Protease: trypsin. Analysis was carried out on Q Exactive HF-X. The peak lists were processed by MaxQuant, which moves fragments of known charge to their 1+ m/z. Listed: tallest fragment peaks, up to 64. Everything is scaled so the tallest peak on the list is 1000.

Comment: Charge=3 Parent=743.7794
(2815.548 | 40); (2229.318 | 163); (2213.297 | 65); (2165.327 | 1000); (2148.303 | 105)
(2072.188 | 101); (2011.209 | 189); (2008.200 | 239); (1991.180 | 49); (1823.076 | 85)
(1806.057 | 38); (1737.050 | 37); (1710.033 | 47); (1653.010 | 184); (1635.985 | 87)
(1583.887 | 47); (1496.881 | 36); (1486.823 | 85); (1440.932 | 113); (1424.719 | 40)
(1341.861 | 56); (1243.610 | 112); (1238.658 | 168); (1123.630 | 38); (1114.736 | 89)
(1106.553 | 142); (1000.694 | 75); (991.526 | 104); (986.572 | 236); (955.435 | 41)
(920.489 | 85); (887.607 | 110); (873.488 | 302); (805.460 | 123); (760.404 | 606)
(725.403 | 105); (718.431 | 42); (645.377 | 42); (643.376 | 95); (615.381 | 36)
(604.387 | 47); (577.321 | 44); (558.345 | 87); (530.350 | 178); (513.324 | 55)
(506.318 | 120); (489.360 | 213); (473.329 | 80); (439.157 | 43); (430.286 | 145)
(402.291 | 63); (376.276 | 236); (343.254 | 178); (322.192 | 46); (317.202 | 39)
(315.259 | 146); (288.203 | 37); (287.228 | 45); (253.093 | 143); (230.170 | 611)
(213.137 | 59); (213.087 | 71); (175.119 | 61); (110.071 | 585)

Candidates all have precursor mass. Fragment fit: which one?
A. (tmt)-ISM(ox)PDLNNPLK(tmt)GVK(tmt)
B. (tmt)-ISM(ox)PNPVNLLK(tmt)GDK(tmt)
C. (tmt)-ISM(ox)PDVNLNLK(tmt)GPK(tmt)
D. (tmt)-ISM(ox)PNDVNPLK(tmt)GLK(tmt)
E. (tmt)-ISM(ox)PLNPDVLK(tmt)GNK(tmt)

Answer: C

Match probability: 99%
Labelled peaks:
mz,ion
376.276,y_1
473.329,y_2
530.350,y_3
887.607,y_4
1000.694,y_5
1114.736,y_6
1341.861,y_8
1440.932,y_9
1653.010,y_11
343.254,b_1
430.286,b_2
577.321,b_3
513.324,y_3-NH3
1635.985,y_11-NH3
1823.076,y_13-CH4SO
725.403,b_5-CH4SO
315.259,a_1
402.291,a_2
2229.318,prec
230.170,intact tag